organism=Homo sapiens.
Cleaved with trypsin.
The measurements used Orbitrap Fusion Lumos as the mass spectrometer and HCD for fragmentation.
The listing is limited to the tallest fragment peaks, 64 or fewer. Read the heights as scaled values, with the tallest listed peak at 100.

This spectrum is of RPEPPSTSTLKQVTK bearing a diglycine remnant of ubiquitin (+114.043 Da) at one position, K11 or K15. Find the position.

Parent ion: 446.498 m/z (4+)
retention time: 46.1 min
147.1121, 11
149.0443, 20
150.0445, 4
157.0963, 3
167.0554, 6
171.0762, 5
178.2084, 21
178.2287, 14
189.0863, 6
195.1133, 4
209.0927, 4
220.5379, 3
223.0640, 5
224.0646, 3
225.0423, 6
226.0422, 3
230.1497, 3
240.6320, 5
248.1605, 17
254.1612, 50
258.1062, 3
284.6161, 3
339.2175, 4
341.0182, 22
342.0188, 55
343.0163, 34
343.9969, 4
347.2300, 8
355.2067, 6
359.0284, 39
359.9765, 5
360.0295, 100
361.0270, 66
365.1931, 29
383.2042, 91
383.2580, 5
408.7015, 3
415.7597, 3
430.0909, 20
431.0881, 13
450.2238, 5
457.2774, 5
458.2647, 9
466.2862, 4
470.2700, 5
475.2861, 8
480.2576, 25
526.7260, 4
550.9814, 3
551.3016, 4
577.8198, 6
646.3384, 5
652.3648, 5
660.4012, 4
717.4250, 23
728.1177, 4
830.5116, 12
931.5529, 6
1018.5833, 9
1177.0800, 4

Modification at K11 explains y1 at 147.1121, y2 at 248.1605 and y4 at 475.2861; modification at K15 does not. The position is K11, as in RPEPPSTSTLK[+114.0429]QVTK.

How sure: 99%
Fragment annotation:
y1	147.1121
y2-18	230.1497
b4^2	240.6320
y2	248.1605
b2	254.1612
y3	347.2300
a3	355.2067
b3-18	365.1931
b3	383.2042
y6^2	415.7597
y4-18	457.2774
y4-17	458.2647
y7^2	466.2862
int K[+114.0429]QV	470.2700
y4	475.2861
b4	480.2576
b6-18	646.3384
y11^2	652.3648
y5	717.4250
y6	830.5116
y7	931.5529
y8	1018.5833